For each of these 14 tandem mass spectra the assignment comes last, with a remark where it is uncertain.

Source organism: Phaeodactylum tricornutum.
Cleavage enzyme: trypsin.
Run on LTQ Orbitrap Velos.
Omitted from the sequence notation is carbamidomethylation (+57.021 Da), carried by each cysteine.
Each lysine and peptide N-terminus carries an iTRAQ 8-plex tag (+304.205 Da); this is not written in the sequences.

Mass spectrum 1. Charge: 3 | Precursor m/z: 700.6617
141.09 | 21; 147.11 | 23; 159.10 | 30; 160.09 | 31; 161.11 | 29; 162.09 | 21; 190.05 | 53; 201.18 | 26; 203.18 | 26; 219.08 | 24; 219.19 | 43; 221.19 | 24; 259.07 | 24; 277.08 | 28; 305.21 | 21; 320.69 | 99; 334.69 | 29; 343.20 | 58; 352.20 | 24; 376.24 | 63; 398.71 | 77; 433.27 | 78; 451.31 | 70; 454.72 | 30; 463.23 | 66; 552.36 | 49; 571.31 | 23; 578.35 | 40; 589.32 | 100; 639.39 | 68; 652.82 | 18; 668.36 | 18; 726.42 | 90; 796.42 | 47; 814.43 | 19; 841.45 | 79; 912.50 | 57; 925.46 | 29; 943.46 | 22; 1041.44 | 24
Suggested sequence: AGSS[Phospho]PQEM[Oxidation]ADSSTK, 90%; else AGS[Phospho]SPQEM[Oxidation]ADSSTK, 10%
Modified residues: phosphorylation on S4 and oxidation on M8
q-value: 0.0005
What each peak is, assuming the first:
m/z 589.32: b4-H3PO4
m/z 726.42: y4
m/z 841.45: y5
m/z 433.27: b2
m/z 451.31: y1
m/z 639.39: y3
m/z 376.24: b1
m/z 552.36: y2
m/z 277.08: EM[Oxidation] internal
m/z 259.07: EM[Oxidation]-H2O internal
m/z 1041.44: b7
m/z 219.08: M[Oxidation]A internal
m/z 943.46: b7-H3PO4
m/z 305.21: whole tag
m/z 814.43: b6-H3PO4

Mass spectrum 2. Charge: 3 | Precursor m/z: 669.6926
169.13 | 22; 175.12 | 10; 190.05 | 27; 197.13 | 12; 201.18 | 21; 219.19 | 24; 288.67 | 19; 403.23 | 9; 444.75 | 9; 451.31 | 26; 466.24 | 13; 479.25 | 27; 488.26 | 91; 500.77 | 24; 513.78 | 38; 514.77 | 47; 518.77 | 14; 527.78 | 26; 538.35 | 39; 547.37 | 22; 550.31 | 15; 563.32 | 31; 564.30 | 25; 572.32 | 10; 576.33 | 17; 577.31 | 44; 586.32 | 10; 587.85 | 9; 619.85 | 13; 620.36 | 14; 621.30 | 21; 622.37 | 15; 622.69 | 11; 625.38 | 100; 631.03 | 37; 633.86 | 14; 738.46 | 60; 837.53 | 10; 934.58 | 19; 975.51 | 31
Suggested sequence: RDAASTS[Phospho]PVLSSK, 60%; else RDAAST[Phospho]SPVLSSK, 35%; else RDAAS[Phospho]TSPVLSSK, 5%
What each peak is, assuming the first:
m/z 625.38: y3
m/z 488.26: b7-H3PO4 2+
m/z 738.46: y4
m/z 538.35: y2
m/z 975.51: b7-H3PO4
m/z 451.31: y1
m/z 169.13: PV-CO internal
m/z 288.67: b2 2+
m/z 934.58: y6
m/z 576.33: b2
m/z 197.13: PV internal
m/z 586.32: b9-H3PO4 2+
m/z 837.53: y5
m/z 403.23: b5 2+
m/z 444.75: b6-H2O 2+

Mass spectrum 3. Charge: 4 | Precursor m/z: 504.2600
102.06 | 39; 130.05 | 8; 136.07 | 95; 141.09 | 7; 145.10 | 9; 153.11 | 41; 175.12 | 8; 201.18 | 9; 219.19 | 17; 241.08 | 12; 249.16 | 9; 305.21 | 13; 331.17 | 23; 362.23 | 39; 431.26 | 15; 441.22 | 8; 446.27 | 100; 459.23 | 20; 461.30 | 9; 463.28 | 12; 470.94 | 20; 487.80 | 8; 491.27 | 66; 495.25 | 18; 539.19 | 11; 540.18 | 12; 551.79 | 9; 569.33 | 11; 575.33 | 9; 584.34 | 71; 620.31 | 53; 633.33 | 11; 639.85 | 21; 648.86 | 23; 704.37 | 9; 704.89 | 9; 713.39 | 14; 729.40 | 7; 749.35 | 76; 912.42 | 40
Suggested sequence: GEEEYLKQSS[Phospho]R, 95%; else GEEEYLKQS[Phospho]SR, 5%
Modified residues: phosphorylation on S10
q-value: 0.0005
What each peak is, assuming the first:
m/z 446.27: y5-H3PO4 2+
m/z 136.07: imm(Y)
m/z 749.35: b4
m/z 584.34: y7-H3PO4 2+
m/z 491.27: b2
m/z 620.31: b3
m/z 912.42: b5
m/z 102.06: imm(E)
m/z 362.23: b1
m/z 648.86: y8-H3PO4 2+
m/z 331.17: y3-H3PO4
m/z 459.23: y4-H3PO4
m/z 495.25: y5 2+
m/z 713.39: y9-H3PO4 2+
m/z 305.21: whole tag
m/z 463.28: a2
m/z 540.18: y4-NH3
m/z 539.19: y4-H2O
m/z 633.33: y7 2+
m/z 551.79: y6 2+
m/z 175.12: y1
m/z 729.40: b7 2+

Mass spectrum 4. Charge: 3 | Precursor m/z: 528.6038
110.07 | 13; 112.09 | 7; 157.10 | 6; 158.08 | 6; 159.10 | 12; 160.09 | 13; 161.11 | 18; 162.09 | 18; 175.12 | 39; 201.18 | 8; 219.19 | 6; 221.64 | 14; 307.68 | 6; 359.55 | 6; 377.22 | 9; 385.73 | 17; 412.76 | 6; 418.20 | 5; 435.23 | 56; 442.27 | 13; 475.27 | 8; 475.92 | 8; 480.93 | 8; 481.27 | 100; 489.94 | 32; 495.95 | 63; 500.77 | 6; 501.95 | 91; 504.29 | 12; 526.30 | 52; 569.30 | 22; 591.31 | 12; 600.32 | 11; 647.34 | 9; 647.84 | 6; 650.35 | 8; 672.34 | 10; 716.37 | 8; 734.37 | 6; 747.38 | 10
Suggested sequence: HATRPTT[Phospho]PYR, 95%
Modified residues: phosphorylation on T7
What each peak is:
m/z 495.95: prec-H3PO4 3+
m/z 435.23: y3
m/z 526.30: b7-H3PO4 2+
m/z 175.12: y1
m/z 385.73: b4 2+
m/z 221.64: b1 2+
m/z 442.27: b1
m/z 110.07: imm(H)
m/z 377.22: b4-NH3 2+
m/z 716.37: y6-H3PO4
m/z 112.09: imm(R-NH3)
m/z 307.68: b3 2+
m/z 418.20: y3-NH3

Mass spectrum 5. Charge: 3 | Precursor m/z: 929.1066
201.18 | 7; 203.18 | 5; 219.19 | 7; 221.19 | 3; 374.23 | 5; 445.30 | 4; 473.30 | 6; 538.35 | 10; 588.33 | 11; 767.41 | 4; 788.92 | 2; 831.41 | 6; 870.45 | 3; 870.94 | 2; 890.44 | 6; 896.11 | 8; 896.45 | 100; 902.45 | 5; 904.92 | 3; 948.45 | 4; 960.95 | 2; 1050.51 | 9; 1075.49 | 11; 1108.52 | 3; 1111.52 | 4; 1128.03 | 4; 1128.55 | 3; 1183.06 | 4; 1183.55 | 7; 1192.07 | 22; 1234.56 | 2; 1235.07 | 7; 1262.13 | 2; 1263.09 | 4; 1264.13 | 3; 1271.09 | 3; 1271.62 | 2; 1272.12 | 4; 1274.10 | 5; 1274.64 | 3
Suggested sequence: S[Phospho]VDGSSEYPREEANLGGDSK, 90%
Modified residues: phosphorylation on S1
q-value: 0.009
What each peak is:
m/z 896.45: prec-H3PO4 3+
m/z 588.33: b3-H3PO4
m/z 1075.49: b18-H3PO4 2+
m/z 538.35: y2
m/z 1050.51: y17 2+
m/z 473.30: b2-H3PO4
m/z 767.41: y5
m/z 948.45: b7-H3PO4
m/z 1111.52: b8-H3PO4
m/z 870.45: y13 2+
m/z 960.95: b15-H3PO4 2+

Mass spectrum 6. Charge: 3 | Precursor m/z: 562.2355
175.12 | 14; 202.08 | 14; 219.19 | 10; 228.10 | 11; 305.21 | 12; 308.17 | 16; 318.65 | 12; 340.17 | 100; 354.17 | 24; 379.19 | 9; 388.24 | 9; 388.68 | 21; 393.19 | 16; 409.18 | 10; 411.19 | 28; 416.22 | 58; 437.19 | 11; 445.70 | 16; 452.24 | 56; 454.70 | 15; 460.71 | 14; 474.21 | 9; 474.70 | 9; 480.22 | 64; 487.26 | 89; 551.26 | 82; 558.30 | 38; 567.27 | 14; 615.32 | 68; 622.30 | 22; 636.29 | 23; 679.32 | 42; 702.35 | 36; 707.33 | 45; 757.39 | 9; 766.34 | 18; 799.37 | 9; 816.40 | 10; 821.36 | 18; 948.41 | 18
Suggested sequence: M[Oxidation]DS[Phospho]ANSGAASAM[Oxidation]R, 99%
Modified residues: oxidation on M1, phosphorylation on S3 and oxidation on M12
What each peak is:
m/z 340.17: y7 2+
m/z 487.26: y5-CH4SO
m/z 551.26: y5
m/z 615.32: y7-CH4SO
m/z 480.22: y4
m/z 416.22: y4-CH4SO
m/z 452.24: b1
m/z 707.33: b4-H3PO4
m/z 679.32: y7
m/z 558.30: y6-CH4SO
m/z 702.35: y8-CH4SO
m/z 636.29: b3-H3PO4
m/z 622.30: y6
m/z 821.36: b5-H3PO4
m/z 766.34: y8
m/z 393.19: y3
m/z 202.08: NS internal
m/z 175.12: y1
m/z 567.27: b2
m/z 816.40: y9-CH4SO

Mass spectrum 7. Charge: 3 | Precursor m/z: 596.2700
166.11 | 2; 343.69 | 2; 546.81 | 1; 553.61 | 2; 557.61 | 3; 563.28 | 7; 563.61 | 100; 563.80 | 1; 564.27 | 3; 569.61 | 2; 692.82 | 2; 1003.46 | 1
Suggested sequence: MSTYSEAASGS[Phospho]RR, 30%; else MSTYSEAAS[Phospho]GSRR, 25%
What each peak is, assuming the first:
m/z 563.61: prec-H3PO4 3+
m/z 343.69: y7-H3PO4 2+
m/z 166.11: y2 2+
m/z 1003.46: b6

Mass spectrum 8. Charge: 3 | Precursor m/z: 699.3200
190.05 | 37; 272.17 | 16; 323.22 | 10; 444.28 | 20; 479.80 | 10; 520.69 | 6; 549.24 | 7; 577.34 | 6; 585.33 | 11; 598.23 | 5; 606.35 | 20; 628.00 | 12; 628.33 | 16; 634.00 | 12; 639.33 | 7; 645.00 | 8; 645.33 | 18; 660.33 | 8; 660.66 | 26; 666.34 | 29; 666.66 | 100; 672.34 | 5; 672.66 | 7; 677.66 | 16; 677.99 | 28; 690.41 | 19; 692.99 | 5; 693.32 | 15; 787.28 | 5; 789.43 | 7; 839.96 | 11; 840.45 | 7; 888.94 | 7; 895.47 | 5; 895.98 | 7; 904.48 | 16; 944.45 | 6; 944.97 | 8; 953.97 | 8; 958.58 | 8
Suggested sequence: RVVIDAPSS[Phospho]PSNS[Phospho]M[Oxidation]R, 30%; else RVVIDAPSS[Phospho]PS[Phospho]NSM[Oxidation]R, 20%; else RVVIDAPS[Phospho]SPSNS[Phospho]M[Oxidation]R, 5%
What each peak is, assuming the first:
m/z 666.66: prec-H3PO4 3+
m/z 677.99: prec-CH4SO 3+
m/z 444.28: b5 2+
m/z 606.35: b9-H3PO4 2+
m/z 693.32: prec-H2O 3+
m/z 479.80: b6 2+
m/z 958.58: b6
m/z 520.69: y9-H3PO4 2+
m/z 787.28: y6

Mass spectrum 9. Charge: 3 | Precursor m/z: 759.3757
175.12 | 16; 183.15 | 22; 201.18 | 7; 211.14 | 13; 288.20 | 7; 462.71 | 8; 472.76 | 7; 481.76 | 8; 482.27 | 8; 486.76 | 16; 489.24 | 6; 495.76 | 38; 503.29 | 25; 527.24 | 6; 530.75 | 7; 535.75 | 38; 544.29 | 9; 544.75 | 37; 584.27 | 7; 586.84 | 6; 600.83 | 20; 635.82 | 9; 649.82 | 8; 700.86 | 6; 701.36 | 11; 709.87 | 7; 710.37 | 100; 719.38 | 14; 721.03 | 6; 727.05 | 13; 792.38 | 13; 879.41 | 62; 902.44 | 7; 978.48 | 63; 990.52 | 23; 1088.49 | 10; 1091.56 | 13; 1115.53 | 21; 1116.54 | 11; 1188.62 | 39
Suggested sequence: SRSAS[Phospho]SQPIVSSSDSLQR, 35%; else S[Phospho]RSASSQPIVSSSDSLQR, 20%; else SRSASS[Phospho]QPIVSSSDSLQR, 20%; else SRS[Phospho]ASSQPIVSSSDSLQR, 15%
What each peak is, assuming the first:
m/z 978.48: y9
m/z 879.41: y8
m/z 1188.62: y11
m/z 495.76: b7-H3PO4 2+
m/z 535.75: b7-H2O 2+
m/z 544.75: b7 2+
m/z 503.29: y4
m/z 990.52: b7-H3PO4
m/z 183.15: PI-CO internal
m/z 600.83: b9-H3PO4 2+
m/z 175.12: y1
m/z 792.38: y7
m/z 1091.56: y10
m/z 211.14: PI internal
m/z 1088.49: b7
m/z 544.29: b8-H3PO4 2+
m/z 649.82: b9 2+
m/z 584.27: b8-H2O 2+

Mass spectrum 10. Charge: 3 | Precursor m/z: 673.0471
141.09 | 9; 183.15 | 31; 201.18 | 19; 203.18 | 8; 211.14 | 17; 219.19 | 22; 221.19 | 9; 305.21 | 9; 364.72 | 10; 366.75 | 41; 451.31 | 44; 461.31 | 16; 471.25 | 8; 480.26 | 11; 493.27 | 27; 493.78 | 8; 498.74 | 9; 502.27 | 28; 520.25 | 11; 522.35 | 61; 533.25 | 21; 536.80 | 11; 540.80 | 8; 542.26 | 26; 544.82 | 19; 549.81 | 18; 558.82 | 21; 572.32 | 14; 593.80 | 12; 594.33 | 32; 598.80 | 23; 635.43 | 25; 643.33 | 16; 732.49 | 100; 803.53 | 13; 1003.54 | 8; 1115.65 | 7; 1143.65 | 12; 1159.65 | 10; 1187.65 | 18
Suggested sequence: RPTS[Phospho]STSLAPLAK, 70%; else RPT[Phospho]SSTSLAPLAK, 20%; else RPTSSTS[Phospho]LAPLAK, 5%
What each peak is, assuming the first:
m/z 732.49: y4
m/z 522.35: y2
m/z 451.31: y1
m/z 366.75: y4 2+
m/z 594.33: b9-H3PO4 2+
m/z 183.15: PL-CO internal
m/z 502.27: b7-H3PO4 2+
m/z 542.26: b7-H2O 2+
m/z 635.43: y3
m/z 598.80: b8-H2O 2+
m/z 558.82: b8-H3PO4 2+
m/z 1187.65: b9-H3PO4
m/z 211.14: PL internal
m/z 461.31: b1
m/z 643.33: b9 2+
m/z 803.53: y5
m/z 364.72: b4-H3PO4 2+
m/z 498.74: b6-H2O 2+
m/z 305.21: whole tag
m/z 1003.54: b7-H3PO4

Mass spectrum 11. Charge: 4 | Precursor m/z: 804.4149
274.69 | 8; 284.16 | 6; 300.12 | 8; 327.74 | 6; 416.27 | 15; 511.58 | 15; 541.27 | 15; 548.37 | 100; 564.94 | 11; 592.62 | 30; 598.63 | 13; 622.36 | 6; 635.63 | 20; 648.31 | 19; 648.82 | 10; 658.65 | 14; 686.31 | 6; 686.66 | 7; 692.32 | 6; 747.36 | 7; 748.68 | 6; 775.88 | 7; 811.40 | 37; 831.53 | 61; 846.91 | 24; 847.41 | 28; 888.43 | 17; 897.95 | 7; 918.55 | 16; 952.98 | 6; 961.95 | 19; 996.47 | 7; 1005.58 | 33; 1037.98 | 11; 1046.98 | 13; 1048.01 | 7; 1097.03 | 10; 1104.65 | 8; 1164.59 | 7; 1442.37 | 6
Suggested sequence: EARTS[Phospho]PPTAPTGAATESTVSSPSVPK, 80%; else EART[Phospho]SPPTAPTGAATESTVSSPSVPK, 5%
What each peak is, assuming the first:
m/z 548.37: y2
m/z 831.53: y5
m/z 811.40: b13 2+
m/z 1005.58: y7
m/z 847.41: b14 2+ isotope
m/z 846.91: b14 2+
m/z 961.95: b16 2+
m/z 648.31: b9 2+
m/z 888.43: b15-H2O 2+
m/z 918.55: y6
m/z 416.27: y5 2+
m/z 1046.98: b18-H2O 2+
m/z 1097.03: b19-NH3 2+
m/z 1104.65: y8
m/z 274.69: y2 2+
m/z 775.88: b12 2+
m/z 996.47: b17-H2O 2+
m/z 747.36: b11 2+
m/z 284.16: PSV internal

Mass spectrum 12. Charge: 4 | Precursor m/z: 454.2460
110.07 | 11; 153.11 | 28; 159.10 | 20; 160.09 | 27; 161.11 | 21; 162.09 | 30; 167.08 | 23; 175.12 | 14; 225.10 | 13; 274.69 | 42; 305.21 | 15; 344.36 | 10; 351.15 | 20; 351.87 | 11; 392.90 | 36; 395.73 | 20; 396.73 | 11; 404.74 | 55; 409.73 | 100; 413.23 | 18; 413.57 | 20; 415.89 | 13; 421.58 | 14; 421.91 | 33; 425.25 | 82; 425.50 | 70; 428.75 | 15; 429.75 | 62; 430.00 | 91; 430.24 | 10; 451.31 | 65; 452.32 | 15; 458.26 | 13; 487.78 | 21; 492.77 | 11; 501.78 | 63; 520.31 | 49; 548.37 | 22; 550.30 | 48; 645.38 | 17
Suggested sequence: IREDPSPS[Phospho]PK, 95%
Modified residues: phosphorylation on S8
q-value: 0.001
What each peak is:
m/z 409.73: b4 2+
m/z 430.00: prec-H3PO4 4+ isotope
m/z 451.31: y1
m/z 501.78: b6 2+
m/z 429.75: prec-H3PO4 4+
m/z 550.30: b7 2+
m/z 274.69: y2 2+
m/z 548.37: y2
m/z 305.21: whole tag
m/z 458.26: b5 2+
m/z 492.77: b6-H2O 2+

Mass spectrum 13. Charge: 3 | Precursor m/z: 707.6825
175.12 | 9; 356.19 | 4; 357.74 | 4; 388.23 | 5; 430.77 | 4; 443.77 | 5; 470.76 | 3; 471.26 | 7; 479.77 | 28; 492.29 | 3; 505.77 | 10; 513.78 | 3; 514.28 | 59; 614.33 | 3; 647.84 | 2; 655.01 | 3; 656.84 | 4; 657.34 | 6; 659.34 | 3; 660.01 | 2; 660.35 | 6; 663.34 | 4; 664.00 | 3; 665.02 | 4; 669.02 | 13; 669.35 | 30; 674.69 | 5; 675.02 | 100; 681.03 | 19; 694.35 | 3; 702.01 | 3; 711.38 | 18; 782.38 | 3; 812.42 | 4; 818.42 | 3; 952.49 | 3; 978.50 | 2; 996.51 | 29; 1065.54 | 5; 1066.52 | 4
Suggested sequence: RPREDS[Phospho]PSTPPEVNR, 99%
Modified residues: phosphorylation on S6
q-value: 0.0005
What each peak is:
m/z 675.02: prec-H3PO4 3+
m/z 514.28: b6-H3PO4 2+
m/z 996.51: y9
m/z 479.77: b5 2+
m/z 711.38: y6
m/z 175.12: y1
m/z 471.26: b5-NH3 2+
m/z 1065.54: y10-H3PO4
m/z 388.23: y3
m/z 357.74: b3 2+
m/z 356.19: y6 2+
m/z 812.42: y7
m/z 656.84: b9-H3PO4 2+
m/z 614.33: y5
m/z 702.01: prec-NH3 3+
m/z 694.35: y6-NH3
m/z 470.76: b5-H2O 2+
m/z 818.42: b12-H3PO4 2+
m/z 978.50: y9-H2O

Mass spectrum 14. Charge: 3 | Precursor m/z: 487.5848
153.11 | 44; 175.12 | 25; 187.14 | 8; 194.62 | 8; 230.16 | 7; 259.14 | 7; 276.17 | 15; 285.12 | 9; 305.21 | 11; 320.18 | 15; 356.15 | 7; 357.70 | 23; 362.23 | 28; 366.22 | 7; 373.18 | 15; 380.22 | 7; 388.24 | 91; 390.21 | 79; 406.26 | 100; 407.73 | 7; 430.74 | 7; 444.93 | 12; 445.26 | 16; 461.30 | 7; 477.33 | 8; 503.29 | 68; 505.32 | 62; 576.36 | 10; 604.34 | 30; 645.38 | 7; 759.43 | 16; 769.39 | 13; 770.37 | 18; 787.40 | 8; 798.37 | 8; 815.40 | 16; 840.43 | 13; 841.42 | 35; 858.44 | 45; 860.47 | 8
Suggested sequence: TVAS[Phospho]NTLNTR, 99%
Modified residues: phosphorylation on S4
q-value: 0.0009
What each peak is:
m/z 406.26: b1
m/z 390.21: y3
m/z 503.29: y4
m/z 505.32: b2
m/z 858.44: y8-H3PO4
m/z 604.34: y5
m/z 175.12: y1
m/z 759.43: b5-H3PO4
m/z 373.18: y3-NH3
m/z 276.17: y2
m/z 576.36: b3
m/z 477.33: a2
m/z 787.40: y7-H3PO4
m/z 860.47: b6-H3PO4
m/z 645.38: b4-H3PO4
m/z 259.14: y2-NH3